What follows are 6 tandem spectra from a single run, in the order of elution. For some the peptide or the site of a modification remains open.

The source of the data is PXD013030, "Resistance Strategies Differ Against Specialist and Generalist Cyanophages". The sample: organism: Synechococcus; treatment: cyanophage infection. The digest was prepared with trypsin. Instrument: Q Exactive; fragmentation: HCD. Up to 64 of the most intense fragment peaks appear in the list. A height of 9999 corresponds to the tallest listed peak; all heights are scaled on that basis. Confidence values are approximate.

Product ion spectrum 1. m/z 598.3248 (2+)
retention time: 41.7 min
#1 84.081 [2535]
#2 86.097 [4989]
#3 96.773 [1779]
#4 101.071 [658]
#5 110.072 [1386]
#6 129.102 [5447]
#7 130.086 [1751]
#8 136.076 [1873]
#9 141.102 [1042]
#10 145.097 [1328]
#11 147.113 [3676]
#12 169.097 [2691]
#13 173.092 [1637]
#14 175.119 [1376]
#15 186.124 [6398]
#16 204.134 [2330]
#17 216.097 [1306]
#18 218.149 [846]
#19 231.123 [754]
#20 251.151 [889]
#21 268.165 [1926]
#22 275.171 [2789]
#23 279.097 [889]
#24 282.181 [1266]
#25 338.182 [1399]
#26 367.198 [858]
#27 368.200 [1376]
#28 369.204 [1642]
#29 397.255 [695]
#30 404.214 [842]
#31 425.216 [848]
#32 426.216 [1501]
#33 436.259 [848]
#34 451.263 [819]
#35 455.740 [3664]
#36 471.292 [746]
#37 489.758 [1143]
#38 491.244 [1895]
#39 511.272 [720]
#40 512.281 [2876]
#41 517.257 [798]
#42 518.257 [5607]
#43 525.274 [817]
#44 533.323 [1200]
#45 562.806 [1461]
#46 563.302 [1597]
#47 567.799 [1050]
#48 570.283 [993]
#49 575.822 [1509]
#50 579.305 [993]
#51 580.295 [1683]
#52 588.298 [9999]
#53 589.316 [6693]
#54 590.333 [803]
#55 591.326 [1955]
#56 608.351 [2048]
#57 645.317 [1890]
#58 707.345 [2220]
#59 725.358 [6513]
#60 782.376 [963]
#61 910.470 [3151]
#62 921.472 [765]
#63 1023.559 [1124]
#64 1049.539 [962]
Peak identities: y1 +K 147.11; y2 +A 218.15; y3 +G 275.17; y4 +E 404.21; y5 +S 491.24; y6 +P 588.30; y7 +H 725.36; y8 +K(+57.02) 910.47; y8^2+ 455.74; y9 +I 1023.56; y9^2+ 512.28; y10^2+ +T 562.81; b2 +AT 173.09; b4 +IK(+57.02) 471.29; b5 +H 608.35; b8 +PSE 921.47; b9^2+ +G 489.76; b10 +A 1049.54; b10^2+ 525.27; y1-H2O 129.10; y1-NH3 130.09; y6-H2O 570.28; y7-H2O 707.35; b3-H2O 268.17; b5-NH3 591.33; a2 145.10; parent-H2O^2+ 589.32; int(IK(+57.02)HP) 533.32; K-NH3 immonium 84.08; L/I immonium 86.10; H immonium 110.07
Leading candidate: ATIK(+57.02)HPSEGAK
Confidence: likely, 75%

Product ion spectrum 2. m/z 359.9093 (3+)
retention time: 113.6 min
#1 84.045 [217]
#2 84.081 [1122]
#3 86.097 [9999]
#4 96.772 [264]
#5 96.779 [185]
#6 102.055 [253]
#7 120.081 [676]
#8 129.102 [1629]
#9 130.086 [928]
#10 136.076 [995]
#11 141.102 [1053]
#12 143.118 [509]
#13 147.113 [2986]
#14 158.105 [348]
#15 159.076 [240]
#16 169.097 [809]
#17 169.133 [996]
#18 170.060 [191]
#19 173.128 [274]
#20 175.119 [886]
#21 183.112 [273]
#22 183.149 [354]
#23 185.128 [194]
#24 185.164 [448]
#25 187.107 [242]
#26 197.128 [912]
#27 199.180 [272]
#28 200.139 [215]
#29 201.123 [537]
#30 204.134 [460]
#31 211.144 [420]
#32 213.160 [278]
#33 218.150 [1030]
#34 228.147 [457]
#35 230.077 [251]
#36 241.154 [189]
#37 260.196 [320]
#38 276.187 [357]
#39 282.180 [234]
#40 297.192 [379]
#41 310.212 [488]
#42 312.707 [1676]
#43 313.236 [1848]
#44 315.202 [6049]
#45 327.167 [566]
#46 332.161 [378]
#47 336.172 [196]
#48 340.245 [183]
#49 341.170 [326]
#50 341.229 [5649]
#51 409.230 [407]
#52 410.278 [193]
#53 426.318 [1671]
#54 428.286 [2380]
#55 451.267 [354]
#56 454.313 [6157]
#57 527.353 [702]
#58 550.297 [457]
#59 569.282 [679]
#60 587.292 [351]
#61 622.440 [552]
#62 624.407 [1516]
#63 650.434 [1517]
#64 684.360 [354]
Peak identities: y1 +K 147.11; y2 +A 218.15; y3 +P 315.20; y3^2+ 158.11; y4 +L 428.29; y5 +V 527.35; y6 +P 624.41; y6^2+ 312.71; b2 +RA 228.15; b3 +I 341.23; b4 +L 454.31; b5^2+ +P 276.19; b6 +V 650.43; y1-H2O 129.10; y1-NH3 130.09; y2-H2O 200.14; y2-NH3 201.12; y3-H2O 297.19; y4-H2O 410.28; a3 313.24; a4 426.32; a6 622.44; int(PA-CO) 141.10; int(PA) 169.10; int(PV-CO) 169.13; int(LP-CO) 183.15; int(AI) 185.13; int(VL-CO) 185.16; int(PV) 197.13; int(LP) 211.14; int(VL) 213.16; int(LPA) 282.18; int(LPV) 310.21; K-NH3 immonium 84.08; L/I immonium 86.10
Leading candidate: RAILPVLPAK
Confidence: confident, 99%

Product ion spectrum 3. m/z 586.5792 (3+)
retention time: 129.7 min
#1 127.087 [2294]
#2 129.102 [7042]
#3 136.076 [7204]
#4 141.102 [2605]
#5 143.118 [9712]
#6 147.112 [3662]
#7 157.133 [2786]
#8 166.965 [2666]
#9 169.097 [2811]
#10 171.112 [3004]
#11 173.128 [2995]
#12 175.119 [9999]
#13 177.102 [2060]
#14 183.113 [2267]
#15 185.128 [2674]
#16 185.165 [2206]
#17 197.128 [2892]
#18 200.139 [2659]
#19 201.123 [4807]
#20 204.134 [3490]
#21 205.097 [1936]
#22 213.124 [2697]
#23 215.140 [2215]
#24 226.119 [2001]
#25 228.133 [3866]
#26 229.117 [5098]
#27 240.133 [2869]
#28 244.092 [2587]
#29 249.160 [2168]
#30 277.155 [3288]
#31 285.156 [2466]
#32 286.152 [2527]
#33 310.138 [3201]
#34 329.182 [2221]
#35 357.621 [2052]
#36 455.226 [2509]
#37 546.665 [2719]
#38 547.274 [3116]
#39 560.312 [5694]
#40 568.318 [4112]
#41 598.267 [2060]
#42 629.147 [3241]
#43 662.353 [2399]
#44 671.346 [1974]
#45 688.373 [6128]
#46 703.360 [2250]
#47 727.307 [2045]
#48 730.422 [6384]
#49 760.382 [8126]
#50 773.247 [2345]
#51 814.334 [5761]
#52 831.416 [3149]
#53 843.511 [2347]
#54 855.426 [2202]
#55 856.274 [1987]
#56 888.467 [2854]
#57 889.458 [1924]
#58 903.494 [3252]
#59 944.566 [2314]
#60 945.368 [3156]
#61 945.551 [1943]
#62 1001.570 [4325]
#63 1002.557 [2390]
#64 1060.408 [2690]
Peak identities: y1 +K 147.11; y2 +G 204.13; y5 +EVD 547.27; y7 +GV 703.36; y8 +G 760.38; y9 +A 831.42; b5 629.15; b7 +IN 856.27; y1-H2O 129.10
Leading candidate: M(+15.99)AIDEINAAGGVEVDGK with an iron(III) ion in place of three protons (+52.911 Da); the site is not settled
Confidence: possible, 40%

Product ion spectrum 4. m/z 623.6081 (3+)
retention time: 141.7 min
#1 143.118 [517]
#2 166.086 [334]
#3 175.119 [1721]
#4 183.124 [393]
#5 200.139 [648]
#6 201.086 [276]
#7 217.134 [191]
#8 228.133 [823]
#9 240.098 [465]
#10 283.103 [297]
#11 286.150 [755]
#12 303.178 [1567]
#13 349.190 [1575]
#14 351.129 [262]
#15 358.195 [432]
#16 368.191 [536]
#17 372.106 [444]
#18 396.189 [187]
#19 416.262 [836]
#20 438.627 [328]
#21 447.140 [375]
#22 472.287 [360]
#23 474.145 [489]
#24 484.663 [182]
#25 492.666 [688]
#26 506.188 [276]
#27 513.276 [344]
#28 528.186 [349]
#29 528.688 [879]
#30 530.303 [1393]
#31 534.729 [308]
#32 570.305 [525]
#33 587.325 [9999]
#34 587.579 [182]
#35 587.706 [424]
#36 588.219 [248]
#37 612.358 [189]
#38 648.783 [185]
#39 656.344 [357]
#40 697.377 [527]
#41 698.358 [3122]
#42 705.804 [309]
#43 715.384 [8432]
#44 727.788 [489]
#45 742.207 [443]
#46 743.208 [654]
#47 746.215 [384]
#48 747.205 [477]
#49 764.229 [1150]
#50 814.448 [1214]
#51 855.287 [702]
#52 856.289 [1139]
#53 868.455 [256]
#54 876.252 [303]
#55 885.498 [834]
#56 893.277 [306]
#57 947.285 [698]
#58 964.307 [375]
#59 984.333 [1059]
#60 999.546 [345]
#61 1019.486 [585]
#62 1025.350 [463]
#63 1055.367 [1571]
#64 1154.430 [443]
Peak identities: y1 +R 175.12; y2 +Q 303.18; y3 +I 416.26; y4 +N 530.30; y5 +G 587.33; y6 +Q 715.38; y6^2+ 358.20; y7 +V 814.45; y8 +A 885.50; b6 742.21; b7 +L 855.29; b8 +E 984.33; b9 +A 1055.37; b10 +V 1154.43; y2-NH3 286.15; y4-NH3 513.28; y5-NH3 570.31; y6-NH3 698.36; y8-NH3 868.46; a2 217.13; int(VQ-CO) 200.14; int(EA) 201.09; int(VQ) 228.13
Leading candidate: FPSQNDLEAVQGNIQR, carrying an iron(III) ion in place of three protons (+52.911 Da) at an undetermined site
Confidence: probable, 90%

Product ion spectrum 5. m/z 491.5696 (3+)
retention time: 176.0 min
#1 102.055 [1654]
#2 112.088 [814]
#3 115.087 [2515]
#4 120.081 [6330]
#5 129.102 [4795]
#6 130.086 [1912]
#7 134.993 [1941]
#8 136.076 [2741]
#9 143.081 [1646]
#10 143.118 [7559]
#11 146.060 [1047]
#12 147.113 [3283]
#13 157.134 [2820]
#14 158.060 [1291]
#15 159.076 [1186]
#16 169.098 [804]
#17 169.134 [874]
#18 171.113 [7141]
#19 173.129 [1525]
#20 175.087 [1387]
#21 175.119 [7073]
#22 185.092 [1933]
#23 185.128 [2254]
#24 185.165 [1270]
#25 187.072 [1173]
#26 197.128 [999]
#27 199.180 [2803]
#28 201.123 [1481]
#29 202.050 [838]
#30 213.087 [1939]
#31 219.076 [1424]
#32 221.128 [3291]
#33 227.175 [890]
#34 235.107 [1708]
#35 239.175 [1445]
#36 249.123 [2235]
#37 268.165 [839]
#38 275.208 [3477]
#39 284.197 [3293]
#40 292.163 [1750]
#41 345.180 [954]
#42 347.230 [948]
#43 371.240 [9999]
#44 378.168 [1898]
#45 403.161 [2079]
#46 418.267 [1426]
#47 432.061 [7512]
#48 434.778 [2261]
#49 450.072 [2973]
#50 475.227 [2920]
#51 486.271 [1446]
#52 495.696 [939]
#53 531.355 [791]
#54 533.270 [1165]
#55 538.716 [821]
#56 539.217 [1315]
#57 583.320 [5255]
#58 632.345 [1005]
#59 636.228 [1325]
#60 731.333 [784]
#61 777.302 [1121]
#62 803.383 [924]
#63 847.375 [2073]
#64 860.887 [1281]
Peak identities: y1 +R 175.12; y3 +PV 371.24; y4 +D 486.27; y5 +P 583.32; y5^2+ 292.16; y9^2+ 538.72; b2 +VA 171.11; b3 +L 284.20; b7 777.30; a2 143.12; R-NH3 immonium 112.09
Leading candidate: VALLPDDLPDPVR, carrying an iron(III) ion in place of three protons (+52.911 Da) at an undetermined site
Confidence: probable, 90%

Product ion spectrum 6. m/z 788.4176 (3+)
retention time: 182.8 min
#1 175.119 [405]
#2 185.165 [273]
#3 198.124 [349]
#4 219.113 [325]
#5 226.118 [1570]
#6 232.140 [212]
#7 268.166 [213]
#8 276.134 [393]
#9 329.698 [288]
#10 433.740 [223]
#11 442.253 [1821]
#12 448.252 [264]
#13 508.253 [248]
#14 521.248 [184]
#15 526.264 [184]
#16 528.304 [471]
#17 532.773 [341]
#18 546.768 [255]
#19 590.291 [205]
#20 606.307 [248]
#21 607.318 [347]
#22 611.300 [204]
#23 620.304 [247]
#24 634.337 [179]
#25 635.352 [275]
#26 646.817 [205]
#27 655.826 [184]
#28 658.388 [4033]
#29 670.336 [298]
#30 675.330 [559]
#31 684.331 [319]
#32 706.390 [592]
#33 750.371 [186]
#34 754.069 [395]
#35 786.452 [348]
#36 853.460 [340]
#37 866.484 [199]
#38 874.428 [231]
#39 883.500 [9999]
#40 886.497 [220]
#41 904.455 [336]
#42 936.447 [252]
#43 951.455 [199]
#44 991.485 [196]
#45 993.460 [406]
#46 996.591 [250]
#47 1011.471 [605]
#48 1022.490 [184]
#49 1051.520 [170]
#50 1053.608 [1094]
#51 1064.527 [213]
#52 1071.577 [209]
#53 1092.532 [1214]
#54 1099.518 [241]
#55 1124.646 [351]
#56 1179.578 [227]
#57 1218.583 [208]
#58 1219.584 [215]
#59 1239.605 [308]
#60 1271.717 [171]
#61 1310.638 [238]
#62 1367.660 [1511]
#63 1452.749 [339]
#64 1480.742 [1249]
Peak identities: y1 +R 175.12; y4 +TAT 448.25; y6 +PL 658.39; y6^2+ 329.70; y7 +Q 786.45; y8 +P 883.50; y8^2+ 442.25; y9 +L 996.59; y10 +G 1053.61; y11 +A 1124.65; y12 +F 1271.72; b6 635.35; b7 +N(+0.98) 750.37; b9 +GE 936.45; b10 +G 993.46; b11 +V 1092.53; b11^2+ 546.77; b12 +F 1239.61; b12^2+ 620.30; b13 +A 1310.64; b13^2+ 655.83; b14 +G 1367.66; b14^2+ 684.33; b15 +L 1480.74; y8-NH3 866.48; y8-NH3^2+ 433.74; b12-H2O^2+ 611.30; b13-H2O^2+ 646.82; b14-H2O^2+ 675.33; a15 1452.75; int(PQ-CO) 198.12; int(FA) 219.11; int(PQ) 226.12; int(GLP) 268.17; int(FAG) 276.13
Leading candidate: TSPVLHN(+0.98)GEGVFAGLPQPLTATR
Confidence: confident, 98%